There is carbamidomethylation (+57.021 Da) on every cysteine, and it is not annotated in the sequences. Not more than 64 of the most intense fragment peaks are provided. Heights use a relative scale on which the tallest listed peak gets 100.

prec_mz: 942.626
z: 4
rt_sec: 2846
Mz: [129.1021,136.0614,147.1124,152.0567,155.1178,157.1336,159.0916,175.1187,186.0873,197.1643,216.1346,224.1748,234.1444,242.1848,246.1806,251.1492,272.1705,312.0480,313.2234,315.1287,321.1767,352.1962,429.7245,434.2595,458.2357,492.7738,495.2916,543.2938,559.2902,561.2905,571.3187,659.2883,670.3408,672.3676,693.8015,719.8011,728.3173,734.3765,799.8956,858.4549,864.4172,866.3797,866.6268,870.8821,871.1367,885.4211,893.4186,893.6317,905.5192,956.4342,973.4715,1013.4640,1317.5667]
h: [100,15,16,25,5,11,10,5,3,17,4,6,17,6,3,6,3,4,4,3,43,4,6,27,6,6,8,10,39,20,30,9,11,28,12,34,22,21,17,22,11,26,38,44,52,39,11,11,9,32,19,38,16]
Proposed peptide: KIALESEGRPEEQMES[Phospho]DNCS[Phospho]GGDDDWTHLSSK
Chance of being right: 99%
Modified residues: phosphorylation on S16 and phosphorylation on S20
Chemical formula: C146H229N43O66P2S2
Calculated mass: 3766.4801 Da
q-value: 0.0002
Protein match: Sequestosome-1 (SQSTM1, Q13501)
Protein's organism: Homo sapiens
Observed mass: 3766.475 Da
Order not shown by the fragments: K1-I2, L4-R9, P10-E12, S16-S20, G21-D24
Ion assignments: y1-H2O (129.1021), y1 (147.1124), Imm-W (159.0916), y2-H2O (216.1346), b2-H2O (224.1748), y2 (234.1444), b2 (242.1848), int. HL (251.1492), b3 (313.2234), y3 (321.1767), int. THL (352.1962), y7 2+ (429.7245), y4 (434.2595), b9 2+ (492.7738), y5 (571.3187), y12 2+ (659.2883), b12 2+ (670.3408), y6 (672.3676), y13-H3PO4 2+ (693.8015), b13 2+ (734.3765), b14 2+ (799.8956), y7 (858.4549), b15 2+ (864.4172), y8-NH3 (956.4342), y8 (973.4715), b18-H3PO4 2+ (1013.4640), y12 (1317.5667)

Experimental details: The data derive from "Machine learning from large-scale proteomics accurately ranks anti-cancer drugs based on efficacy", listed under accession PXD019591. The sample is from Homo sapiens. Recorded for this sample: material: cancer cell line. Protease for the digest: trypsin. Spectrometer: Q Exactive Plus.